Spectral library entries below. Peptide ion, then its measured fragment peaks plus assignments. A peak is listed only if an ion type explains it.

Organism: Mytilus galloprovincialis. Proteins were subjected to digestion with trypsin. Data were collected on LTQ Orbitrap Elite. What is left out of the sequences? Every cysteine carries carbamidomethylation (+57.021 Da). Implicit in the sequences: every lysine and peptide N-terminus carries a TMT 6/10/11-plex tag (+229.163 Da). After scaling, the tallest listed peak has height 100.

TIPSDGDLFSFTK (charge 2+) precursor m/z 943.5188
(120.081 18) [imm(F)] (230.170 96) [cleaved tag] (303.224 32) [a(1)] (331.218 100) [b(1)] (376.275 29) [y(1)]
(416.308 26) [a(2)] (444.301 48) [b(2)] (472.168 22) [internal-PSDGD] (477.325 20) [y(2)] (624.394 29) [y(3)]
(711.423 42) [y(4)] (743.419 12) [b(5)] (858.489 15) [y(5)] (915.460 30) [b(7)] (1143.612 33) [y(8)]
(1442.727 61) [y(11)]
Certainty: near certain

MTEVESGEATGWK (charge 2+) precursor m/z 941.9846
(230.170 100) [cleaved tag] (333.217 18) [a(1)] (361.211 27) [b(1)] (376.276 31) [y(1)] (462.258 15) [b(2)]
(562.358 15) [y(2)] (563.308 17) [a(3)] (573.289 8) [b(3)-H2O] (591.301 70) [b(3)] (619.376 41) [y(3)]
(662.373 12) [a(4)] (690.369 33) [b(4)] (720.425 28) [y(4)] (791.460 15) [y(5)] (819.411 45) [b(5)]
(906.439 13) [b(6)] (920.500 10) [y(6)] (963.462 12) [b(7)] (977.528 20) [y(7)] (1046.550 8) [y(8)-H2O]
(1092.508 48) [b(8)] (1163.543 21) [b(9)] (1175.584 10) [y(9)-H2O] (1193.602 19) [y(9)] (1246.580 10) [b(10)-H2O]
(1264.584 15) [b(10)] (1292.676 19) [y(10)] (1421.710 10) [y(11)] (1507.680 15) [b(12)] (1522.747 15) [y(12)]
Certainty: near certain

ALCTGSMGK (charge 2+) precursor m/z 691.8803
(133.043 3) [imm(C(cam))] (230.170 100) [cleaved tag] (273.212 27) [a(1)] (301.207 51) [b(1)] (376.276 9) [y(1)]
(386.295 12) [a(2)] (414.291 25) [b(2)] (433.297 24) [y(2)] (546.326 13) [a(3)] (564.337 13) [y(3)]
(574.322 23) [b(3)] (647.373 8) [a(4)] (651.369 19) [y(4)] (675.368 10) [b(4)] (704.391 3) [a(5)]
(708.391 32) [y(5)] (732.390 13) [b(5)] (791.429 12) [y(6)-H2O] (809.440 30) [y(6)] (819.425 22) [b(6)]
(922.470 5) [a(7)] (950.463 9) [b(7)] (969.468 38) [y(7)] (1007.480 3) [b(8)] (1082.552 26) [y(8)]
(1382.754 27) [precursor]
Certainty: near certain

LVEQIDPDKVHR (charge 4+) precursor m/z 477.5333
(101.070 22) [imm(Q)] (102.055 21) [imm(E)] (110.071 15) [imm(H)] (158.093 3) [y(1)-NH3] (175.119 31) [y(1)]
(213.087 3) [internal-DP] (229.118 5) [internal-VE] (230.170 41) [cleaved tag] (295.151 8) [y(2)-NH3] (312.177 10) [y(2)]
(315.259 24) [a(1)] (343.254 69) [b(1)] (384.757 4) [y(4)++] (411.246 7) [y(3)] (414.327 18) [a(2)]
(442.322 91) [b(2)] (543.369 20) [a(3)] (570.341 10) [internal-PDK] (571.365 100) [b(3)] (669.412 10) [internal-PDKV]
(671.429 21) [a(4)] (699.423 60) [b(4)] (806.471 5) [internal-PDKVH] (980.581 16) [y(6)]
Certainty: near certain